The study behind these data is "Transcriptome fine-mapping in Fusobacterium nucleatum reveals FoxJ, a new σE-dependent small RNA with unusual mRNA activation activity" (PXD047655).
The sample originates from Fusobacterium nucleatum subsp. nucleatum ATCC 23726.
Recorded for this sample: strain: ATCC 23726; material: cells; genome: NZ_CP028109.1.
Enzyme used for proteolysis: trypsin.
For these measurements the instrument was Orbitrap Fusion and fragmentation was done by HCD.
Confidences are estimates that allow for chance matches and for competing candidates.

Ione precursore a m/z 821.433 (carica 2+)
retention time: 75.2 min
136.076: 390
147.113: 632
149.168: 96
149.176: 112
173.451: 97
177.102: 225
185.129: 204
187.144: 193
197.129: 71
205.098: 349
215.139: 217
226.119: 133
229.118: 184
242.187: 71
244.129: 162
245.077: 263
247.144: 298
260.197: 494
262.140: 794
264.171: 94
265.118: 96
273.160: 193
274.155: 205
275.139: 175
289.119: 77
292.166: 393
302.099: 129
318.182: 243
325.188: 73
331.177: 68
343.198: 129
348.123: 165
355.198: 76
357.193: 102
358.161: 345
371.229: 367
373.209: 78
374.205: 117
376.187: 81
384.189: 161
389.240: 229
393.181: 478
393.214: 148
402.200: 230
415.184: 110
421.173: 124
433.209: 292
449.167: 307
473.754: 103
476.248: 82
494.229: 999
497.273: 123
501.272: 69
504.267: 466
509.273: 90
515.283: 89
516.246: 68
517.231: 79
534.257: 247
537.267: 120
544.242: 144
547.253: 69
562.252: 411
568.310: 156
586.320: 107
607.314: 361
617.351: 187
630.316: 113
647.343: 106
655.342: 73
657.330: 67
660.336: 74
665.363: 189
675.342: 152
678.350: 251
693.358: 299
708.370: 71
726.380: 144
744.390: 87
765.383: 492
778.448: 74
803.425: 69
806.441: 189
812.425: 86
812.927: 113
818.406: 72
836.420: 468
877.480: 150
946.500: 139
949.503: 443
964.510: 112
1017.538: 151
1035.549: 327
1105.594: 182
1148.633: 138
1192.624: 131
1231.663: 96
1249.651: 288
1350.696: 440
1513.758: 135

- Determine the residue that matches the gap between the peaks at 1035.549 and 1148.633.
  The step is 113.084; leucine or isoleucine (L/I) has residue mass 113.084 and matches it.

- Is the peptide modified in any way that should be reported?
  Negative.

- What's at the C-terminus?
  Lysine, i.e. K.

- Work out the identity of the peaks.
  147.11 y1
262.14 y2
393.18 y3
494.23 y4
607.31 y5
678.35 y6
765.38 y7
836.42 y8
949.50 y9
1105.59 y11
1192.62 y12
1249.65 y13
1350.70 y14
1513.76 y15
292.17 b2
393.21 b3
537.27 b5
693.36 b7
806.44 b8
877.48 b9
964.51 b10
1035.55 b11
1148.63 b12
244.13 y2-H2O
660.34 y6-H2O
818.41 y8-H2O
274.16 b2-H2O
275.14 b2-NH3
376.19 b3-NH3
433.21 b4-NH3
675.34 b7-H2O
946.50 b10-H2O
473.75 b10-H2O++
1017.54 b11-H2O
509.27 b11-H2O++
1231.66 b13-H2O
264.17 a2
665.36 a7
778.45 a8
812.43 precursor-H2O++
185.13 internal LA
187.14 internal IT-CO
197.13 internal IT-H2O
215.14 internal IT
265.12 internal YT
343.20 internal LASA
348.12 internal TMD
371.23 internal VLAS
373.21 internal SAIT
136.08 immonium Y
812.93 precursor-H2O++ isotope

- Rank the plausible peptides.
  KYTGSGVLASAITMDK 0.99